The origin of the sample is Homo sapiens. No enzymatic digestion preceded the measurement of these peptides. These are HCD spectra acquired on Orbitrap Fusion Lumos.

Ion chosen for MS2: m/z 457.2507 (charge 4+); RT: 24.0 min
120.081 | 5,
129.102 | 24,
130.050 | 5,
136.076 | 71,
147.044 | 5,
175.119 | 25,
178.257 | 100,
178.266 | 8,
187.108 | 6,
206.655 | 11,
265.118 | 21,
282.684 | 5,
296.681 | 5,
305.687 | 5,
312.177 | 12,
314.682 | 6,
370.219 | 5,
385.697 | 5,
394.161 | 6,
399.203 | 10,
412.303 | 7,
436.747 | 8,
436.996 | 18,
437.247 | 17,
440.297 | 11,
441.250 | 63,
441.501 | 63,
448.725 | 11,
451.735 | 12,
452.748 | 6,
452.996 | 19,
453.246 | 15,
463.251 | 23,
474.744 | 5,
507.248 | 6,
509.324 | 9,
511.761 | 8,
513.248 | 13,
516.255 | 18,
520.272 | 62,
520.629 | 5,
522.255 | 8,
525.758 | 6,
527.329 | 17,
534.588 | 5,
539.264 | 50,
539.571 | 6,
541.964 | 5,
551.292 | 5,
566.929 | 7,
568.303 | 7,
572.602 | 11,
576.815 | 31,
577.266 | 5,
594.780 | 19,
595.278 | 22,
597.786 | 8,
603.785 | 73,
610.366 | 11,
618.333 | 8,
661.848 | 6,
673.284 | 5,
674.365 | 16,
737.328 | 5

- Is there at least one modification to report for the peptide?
  Yes, it carries oxidation on M6.

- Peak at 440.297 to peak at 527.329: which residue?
  Measured gap 87.032 versus residue mass 87.032: a match to serine (S).

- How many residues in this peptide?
  Residues: 15.

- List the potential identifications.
  #1 LRGISM(+15.99)LNKAREEHR | confident

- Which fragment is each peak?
  175.119 -> y1, 312.177 -> y2, 399.203 -> y6++, 463.251 -> y7++, 520.272 -> y8++, 576.815 -> y9++, 440.297 -> b4, 527.329 -> b5, 674.365 -> b6, 551.292 -> b14+++, 511.761 -> y8-NH3++, 568.303 -> y9-NH3++, 509.324 -> b5-H2O, 610.366 -> b6-CH4SO, 412.303 -> a4, 441.250 -> precursor-CH4SO++++, 452.748 -> precursor-H2O++++, 452.996 -> precursor-NH3++++, 441.501 -> precursor-CH4SO++++ M+1, 453.246 -> precursor-NH3++++ M+1

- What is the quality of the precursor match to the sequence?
  With a calculated m/z of 457.2508, the error comes to -0.2 ppm.

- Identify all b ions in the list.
  b4, b5, b6 and b14.